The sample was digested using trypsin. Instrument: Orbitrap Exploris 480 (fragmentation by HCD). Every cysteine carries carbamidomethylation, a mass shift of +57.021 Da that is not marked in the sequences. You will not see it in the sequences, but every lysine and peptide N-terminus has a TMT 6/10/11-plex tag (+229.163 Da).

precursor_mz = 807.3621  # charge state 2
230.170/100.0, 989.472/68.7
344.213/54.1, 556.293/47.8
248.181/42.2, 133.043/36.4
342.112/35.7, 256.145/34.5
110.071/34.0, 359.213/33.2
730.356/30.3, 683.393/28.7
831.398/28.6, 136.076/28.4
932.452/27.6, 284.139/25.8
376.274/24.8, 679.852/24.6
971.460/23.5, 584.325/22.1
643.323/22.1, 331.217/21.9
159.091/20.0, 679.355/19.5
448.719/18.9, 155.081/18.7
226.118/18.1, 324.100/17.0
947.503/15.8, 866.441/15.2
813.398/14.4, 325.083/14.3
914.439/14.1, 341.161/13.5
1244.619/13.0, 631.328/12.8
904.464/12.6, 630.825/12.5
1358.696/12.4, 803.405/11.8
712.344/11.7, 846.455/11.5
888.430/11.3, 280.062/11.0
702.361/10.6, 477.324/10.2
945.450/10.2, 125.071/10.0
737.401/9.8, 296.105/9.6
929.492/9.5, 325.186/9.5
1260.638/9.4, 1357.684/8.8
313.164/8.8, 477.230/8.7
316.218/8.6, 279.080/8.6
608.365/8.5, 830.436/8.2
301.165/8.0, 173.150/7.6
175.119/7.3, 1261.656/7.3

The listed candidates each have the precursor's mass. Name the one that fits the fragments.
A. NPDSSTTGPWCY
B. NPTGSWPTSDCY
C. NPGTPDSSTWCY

The peptide is NPDSSTTGPWCY (A). Matching the b and y ions to the spectrum gives 8 for A, 2 for B and 2 for C.

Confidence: 99%
Peak labels: intact tag (230.170); b8 (989.472); b1 (344.213); b3 (556.293); imm(C(cam)) (133.043); y2 (342.112); b5 (730.356); b6 (831.398); imm(Y) (136.076); b7 (932.452); b8-H2O (971.460); b4 (643.323); imm(W) (159.091); y2-H2O (324.100); b6-H2O (813.398); b7-H2O (914.439); int(GPW) (341.161); a6 (803.405); b5-H2O (712.344); a5 (702.361); a1 (316.218)